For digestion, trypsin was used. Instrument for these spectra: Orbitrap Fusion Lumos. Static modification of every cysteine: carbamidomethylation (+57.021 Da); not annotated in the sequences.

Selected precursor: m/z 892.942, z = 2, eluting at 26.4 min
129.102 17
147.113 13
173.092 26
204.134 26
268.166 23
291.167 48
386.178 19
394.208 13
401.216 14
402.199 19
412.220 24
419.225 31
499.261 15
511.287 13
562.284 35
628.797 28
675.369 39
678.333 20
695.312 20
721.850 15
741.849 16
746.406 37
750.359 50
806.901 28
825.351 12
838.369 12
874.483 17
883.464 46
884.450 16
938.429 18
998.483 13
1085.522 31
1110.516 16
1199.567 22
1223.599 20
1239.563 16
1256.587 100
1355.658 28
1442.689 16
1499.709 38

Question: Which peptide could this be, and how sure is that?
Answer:
#1 ATIGSVGNSDHALE[+14.0157]QSGK | 0.90

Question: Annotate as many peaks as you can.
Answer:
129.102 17 y(1)-H2O
147.113 13 y(1)
173.092 26 b(2)
204.134 26 y(2)
268.166 23 b(3)-H2O
291.167 48 y(3)
386.178 19 n/a
394.208 13 n/a
401.216 14 y(4)-H2O
402.199 19 y(4)-NH3
412.220 24 b(5)-H2O
419.225 31 y(4)
499.261 15 n/a
511.287 13 b(6)-H2O
562.284 35 y(5)
628.797 28 y(12)^2
675.369 39 y(6)
678.333 20 y(13)^2
695.312 20 n/a
721.850 15 y(14)^2
741.849 16 y(15)-NH3^2
746.406 37 y(7)
750.359 50 y(15)^2
806.901 28 y(16)^2
825.351 12 n/a
838.369 12 n/a
874.483 17 n/a
883.464 46 y(8)
884.450 16 n/a
938.429 18 n/a
998.483 13 y(9)
1085.522 31 y(10)
1110.516 16 b(12)
1199.567 22 y(11)
1223.599 20 b(13)
1239.563 16 y(12)-NH3
1256.587 100 y(12)
1355.658 28 y(13)
1442.689 16 y(14)
1499.709 38 y(15)

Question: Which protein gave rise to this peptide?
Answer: Large ribosomal subunit protein uL2 (rplB, A0A0S3UJG9), residues 190 to 207.

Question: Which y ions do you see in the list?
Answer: y1, y2, y3, y4, y5, y6, y7, y8, y9, y10, y11, y12, y13, y14, y15 and y16.

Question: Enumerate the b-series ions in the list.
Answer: b2, b12 and b13.